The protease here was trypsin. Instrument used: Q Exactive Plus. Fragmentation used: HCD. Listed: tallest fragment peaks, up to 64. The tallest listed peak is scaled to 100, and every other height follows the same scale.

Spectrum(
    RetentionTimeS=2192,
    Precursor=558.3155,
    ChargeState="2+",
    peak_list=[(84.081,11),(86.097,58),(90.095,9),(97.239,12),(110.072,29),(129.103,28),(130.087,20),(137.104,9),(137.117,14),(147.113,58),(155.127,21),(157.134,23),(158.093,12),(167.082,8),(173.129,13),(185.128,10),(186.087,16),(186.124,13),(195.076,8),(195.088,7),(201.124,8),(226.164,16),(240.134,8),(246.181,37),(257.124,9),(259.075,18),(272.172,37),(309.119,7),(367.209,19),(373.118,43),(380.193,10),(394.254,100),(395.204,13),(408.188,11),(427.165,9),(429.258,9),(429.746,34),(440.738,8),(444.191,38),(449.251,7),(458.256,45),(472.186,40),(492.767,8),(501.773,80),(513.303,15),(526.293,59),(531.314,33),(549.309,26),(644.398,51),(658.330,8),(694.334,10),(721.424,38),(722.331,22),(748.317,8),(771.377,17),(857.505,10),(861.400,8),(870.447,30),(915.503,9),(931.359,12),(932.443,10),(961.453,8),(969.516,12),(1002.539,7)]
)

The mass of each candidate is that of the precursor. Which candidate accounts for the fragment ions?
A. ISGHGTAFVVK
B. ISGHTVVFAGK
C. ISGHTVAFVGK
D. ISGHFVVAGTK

A

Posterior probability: 99%
Fragment ions: 84.081 [immonium K-NH3]; 86.097 [immonium L/I]; 110.072 [immonium H]; 129.103 [y1-H2O+]; 130.087 [y1-NH3+]; 147.113 [y1+]; 173.129 [a2+]; 195.088 [internal GH]; 201.124 [b2+]; 240.134 [b3-H2O+]; 246.181 [y2+]; 367.209 [a4+]; 395.204 [b4+]; 429.746 [y8++]; 449.251 [y9-H2O++]; 458.256 [y9++]; 492.767 [y10-H2O++]; 501.773 [y10++]; 549.309 [precursor-H2O++]; 721.424 [y7+]; 771.377 [b8+]; 870.447 [b9+]; 915.503 [y9+]; 969.516 [b10+]; 1002.539 [y10+]